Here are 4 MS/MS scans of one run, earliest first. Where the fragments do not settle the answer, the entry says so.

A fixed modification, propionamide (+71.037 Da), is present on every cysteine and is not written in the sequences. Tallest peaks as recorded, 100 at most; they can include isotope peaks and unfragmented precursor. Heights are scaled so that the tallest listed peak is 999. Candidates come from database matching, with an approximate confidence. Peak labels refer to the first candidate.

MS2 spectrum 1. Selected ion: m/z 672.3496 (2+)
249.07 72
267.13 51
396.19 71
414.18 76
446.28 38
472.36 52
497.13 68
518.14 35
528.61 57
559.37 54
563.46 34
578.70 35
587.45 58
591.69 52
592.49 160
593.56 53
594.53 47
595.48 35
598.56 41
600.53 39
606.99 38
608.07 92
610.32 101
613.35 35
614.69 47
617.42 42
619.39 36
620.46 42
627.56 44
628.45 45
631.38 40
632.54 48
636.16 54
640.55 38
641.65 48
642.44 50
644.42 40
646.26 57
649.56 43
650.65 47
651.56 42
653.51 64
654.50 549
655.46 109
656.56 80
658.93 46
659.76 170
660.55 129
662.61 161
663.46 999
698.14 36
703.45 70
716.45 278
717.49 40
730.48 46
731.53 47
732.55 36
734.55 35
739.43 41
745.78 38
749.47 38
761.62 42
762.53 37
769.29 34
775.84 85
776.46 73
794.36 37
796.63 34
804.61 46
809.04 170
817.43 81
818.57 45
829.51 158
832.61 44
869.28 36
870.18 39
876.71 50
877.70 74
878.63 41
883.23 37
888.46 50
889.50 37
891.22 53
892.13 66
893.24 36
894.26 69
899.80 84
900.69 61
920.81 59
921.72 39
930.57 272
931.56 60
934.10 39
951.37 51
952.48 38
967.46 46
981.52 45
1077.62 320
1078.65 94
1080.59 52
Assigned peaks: 472.36 -> y4; 587.45 -> y5 +D; 716.45 -> y6 +E; 829.51 -> y7 +I; 930.57 -> y8 +T; 1077.62 -> y9 +F; 608.07 -> y10^2+ +H; 267.13 -> b2 +EH; 414.18 -> b3 +F; 249.07 -> b2-H2O; 396.19 -> b3-H2O; 610.32 -> b5-H2O; 739.43 -> b6-H2O; 967.46 -> b8-H2O; 1080.59 -> b9-H2O; 663.46 -> parent-H2O^2+; 717.49 -> y6 isotope; 931.56 -> y8 isotope; 1078.65 -> y9 isotope
Suggested sequence: EHFTIEDLIAR
Reliability: confident, 99%
Formula: C60H94N16O19

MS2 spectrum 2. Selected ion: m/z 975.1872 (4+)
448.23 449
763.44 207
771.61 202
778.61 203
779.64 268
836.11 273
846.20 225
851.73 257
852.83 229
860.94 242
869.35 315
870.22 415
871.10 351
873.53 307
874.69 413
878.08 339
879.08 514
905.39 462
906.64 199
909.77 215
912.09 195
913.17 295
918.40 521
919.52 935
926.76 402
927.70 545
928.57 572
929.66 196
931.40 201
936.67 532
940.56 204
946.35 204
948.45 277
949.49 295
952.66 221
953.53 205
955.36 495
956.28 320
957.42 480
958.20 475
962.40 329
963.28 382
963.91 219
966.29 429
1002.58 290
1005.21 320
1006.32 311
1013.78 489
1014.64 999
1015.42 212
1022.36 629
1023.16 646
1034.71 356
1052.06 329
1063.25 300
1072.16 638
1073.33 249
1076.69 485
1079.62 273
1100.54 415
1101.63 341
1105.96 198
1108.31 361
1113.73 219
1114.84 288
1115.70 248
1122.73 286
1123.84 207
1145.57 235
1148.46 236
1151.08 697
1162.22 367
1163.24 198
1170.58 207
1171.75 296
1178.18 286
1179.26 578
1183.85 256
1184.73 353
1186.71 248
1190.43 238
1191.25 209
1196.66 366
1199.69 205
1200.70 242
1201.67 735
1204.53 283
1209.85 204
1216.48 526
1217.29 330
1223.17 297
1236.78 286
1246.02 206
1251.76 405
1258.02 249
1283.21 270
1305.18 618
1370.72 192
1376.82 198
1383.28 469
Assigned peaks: 448.23 -> y4; 905.39 -> y8; 1034.71 -> y9 +E; 1148.46 -> y10 +N; 963.91 -> y17^2+; 1014.64 -> y18^2+ +T; 1114.84 -> y20^2+ +TV; 836.11 -> b14^2+; 1022.36 -> b18^2+; 1079.62 -> b19^2+ +D
Suggested sequence: DVSENTEYDKM[Oxidation]TIQTVTADSIM[Oxidation]MNNEDNDITLSK
Reliability: unlikely, 30%
Other contenders: DVSENTEYDKM[Oxidation]TIQTVTADSIMM[Oxidation]NNEDNDITLSK - unlikely, 30%; DVSENTEYDKMTIQTVTADSIM[Oxidation]M[Oxidation]NNEDNDITLSK - unlikely, 25%
Same sequence; the site is what is uncertain.

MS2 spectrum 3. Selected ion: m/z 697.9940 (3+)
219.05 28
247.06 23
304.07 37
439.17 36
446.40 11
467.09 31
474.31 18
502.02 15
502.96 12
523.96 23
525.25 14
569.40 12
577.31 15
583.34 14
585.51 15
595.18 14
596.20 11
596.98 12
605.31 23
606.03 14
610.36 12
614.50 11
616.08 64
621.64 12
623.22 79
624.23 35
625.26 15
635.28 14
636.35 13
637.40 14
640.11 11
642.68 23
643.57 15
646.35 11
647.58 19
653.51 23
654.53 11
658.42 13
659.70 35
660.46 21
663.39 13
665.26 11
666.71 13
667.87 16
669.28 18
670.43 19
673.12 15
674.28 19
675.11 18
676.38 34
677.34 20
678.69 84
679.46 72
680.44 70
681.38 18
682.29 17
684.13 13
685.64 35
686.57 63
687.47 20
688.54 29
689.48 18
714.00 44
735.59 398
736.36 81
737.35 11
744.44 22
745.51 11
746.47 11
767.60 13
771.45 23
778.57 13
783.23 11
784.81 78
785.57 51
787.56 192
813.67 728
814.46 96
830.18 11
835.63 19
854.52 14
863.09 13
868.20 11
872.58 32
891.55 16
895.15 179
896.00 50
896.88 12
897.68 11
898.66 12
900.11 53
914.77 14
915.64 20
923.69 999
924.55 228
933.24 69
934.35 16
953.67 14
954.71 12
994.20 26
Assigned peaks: 771.45 -> y7; 678.69 -> y12^2+; 735.59 -> y13^2+ +I; 784.81 -> y14^2+ +V; 813.67 -> y15^2+ +G; 895.15 -> y16^2+ +Y; 923.69 -> y17^2+ +G; 247.06 -> b2 +DM; 304.07 -> b3 +G; 467.09 -> b4 +Y; 623.22 -> b6 +GV; 219.05 -> a2; 624.23 -> b6 isotope
Suggested sequence: DMGYGVIEEDLVSASDHVR
Reliability: confident, 99%
Formula: C88H138N24O33S

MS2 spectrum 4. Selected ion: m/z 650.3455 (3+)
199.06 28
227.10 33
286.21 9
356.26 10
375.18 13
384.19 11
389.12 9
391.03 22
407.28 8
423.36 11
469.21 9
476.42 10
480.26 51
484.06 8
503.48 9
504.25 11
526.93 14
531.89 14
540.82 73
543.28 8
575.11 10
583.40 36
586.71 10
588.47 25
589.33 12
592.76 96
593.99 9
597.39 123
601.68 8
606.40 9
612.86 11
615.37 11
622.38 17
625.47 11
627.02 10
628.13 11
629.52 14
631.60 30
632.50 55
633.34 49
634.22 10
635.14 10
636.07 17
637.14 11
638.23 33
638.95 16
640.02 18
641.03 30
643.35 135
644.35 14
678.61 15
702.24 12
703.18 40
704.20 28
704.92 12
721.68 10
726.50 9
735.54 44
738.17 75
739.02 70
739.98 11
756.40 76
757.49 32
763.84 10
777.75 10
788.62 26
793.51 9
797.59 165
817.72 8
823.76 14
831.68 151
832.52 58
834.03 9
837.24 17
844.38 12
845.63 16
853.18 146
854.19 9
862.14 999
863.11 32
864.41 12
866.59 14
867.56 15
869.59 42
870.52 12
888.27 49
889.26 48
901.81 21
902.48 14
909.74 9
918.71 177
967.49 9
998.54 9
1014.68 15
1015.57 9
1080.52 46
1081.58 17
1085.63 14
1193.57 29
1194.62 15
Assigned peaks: 480.26 -> y4; 643.35 -> y5 +Y; 756.40 -> y6 +L; 869.59 -> y7 +L; 797.59 -> y13^2+; 862.14 -> y14^2+ +E; 918.71 -> y15^2+ +L; 227.10 -> b2 +IL; 1080.52 -> b9; 540.82 -> b9^2+; 1193.57 -> b10 +L; 597.39 -> b10^2+; 735.54 -> b12^2+ +LY; 853.18 -> y14-H2O^2+; 588.47 -> b10-H2O^2+; 644.35 -> y5 isotope; 757.49 -> y6 isotope; 870.52 -> y7 isotope; 1081.58 -> b9 isotope; 1194.62 -> b10 isotope
Suggested sequence: ILEWNHASELLYGYLK
Reliability: confident, 99%
Formula: C93H137N21O25

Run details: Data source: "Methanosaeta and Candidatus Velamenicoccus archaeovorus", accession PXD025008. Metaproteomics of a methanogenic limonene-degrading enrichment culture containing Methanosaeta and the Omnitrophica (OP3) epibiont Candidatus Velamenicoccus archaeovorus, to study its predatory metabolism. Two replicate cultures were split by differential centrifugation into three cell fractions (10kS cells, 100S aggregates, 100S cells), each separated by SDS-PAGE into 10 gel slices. Differential ultracentrifugation (10 000 S and 100 S), protein extraction, SDS-PAGE with 10 slices per lane, in-gel trypsin digestion, C18 ZipTip cleanup, Easy-nLC II nano-HPLC with LTQ Orbitrap Velos MS/MS. Experimental condition: run type: fraction series; organism: Methanosaeta and Candidatus Velamenicoccus archaeovorus (enrichment culture); material: cells; medium: methanogenic medium with limonene as carbon source; extract: 10 000 S pellet (10kS cells); fraction: gel slice 02. The peptides come from proteins digested with trypsin. Spectra were acquired by CID fragmentation; the instrument was LTQ Orbitrap Velos. MS2 resolution: low (0.5 m/z tolerance).